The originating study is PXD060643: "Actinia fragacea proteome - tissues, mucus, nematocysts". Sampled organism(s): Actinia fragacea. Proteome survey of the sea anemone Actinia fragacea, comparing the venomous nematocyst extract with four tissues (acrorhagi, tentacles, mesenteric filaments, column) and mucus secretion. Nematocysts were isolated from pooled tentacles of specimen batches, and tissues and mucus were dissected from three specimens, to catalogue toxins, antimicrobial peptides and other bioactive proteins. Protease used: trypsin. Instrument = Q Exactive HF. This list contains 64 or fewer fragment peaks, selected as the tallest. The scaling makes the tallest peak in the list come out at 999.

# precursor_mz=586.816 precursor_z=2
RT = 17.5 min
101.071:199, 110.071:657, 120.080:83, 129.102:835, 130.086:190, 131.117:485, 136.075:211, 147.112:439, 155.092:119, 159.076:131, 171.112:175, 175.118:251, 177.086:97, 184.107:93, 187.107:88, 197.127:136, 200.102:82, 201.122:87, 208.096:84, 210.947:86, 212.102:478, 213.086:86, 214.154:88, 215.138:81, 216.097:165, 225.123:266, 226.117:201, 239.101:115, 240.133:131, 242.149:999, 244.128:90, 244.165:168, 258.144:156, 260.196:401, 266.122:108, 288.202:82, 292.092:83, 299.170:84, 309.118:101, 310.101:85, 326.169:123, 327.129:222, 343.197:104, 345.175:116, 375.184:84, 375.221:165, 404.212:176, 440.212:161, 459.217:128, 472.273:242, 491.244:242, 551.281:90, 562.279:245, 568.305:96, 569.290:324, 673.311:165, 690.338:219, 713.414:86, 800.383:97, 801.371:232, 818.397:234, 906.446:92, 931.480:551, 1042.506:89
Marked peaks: {"242.15": "b2", "129.10": "y1-H2O", "931.48": "y9", "147.11": "y1", "225.12": "b2-NH3", "562.28": "y6", "491.24": "y5", "818.40": "y8", "801.37": "y8-NH3", "690.34": "y7", "101.07": "Imm-Q", "130.09": "y1-NH3", "404.21": "y4", "216.10": "int. ASG", "673.31": "y7-NH3", "258.14": "y2-H2O", "800.38": "y8-H2O", "1042.51": "y10-NH3", "214.15": "a2"}
Putative peptide: LQIQQASGAEK
Probability: 0.99
Elemental formula: C49H85N15O18 | Explained intensity: 44% | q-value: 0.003 | Precursor neutral mass: 1171.617 Da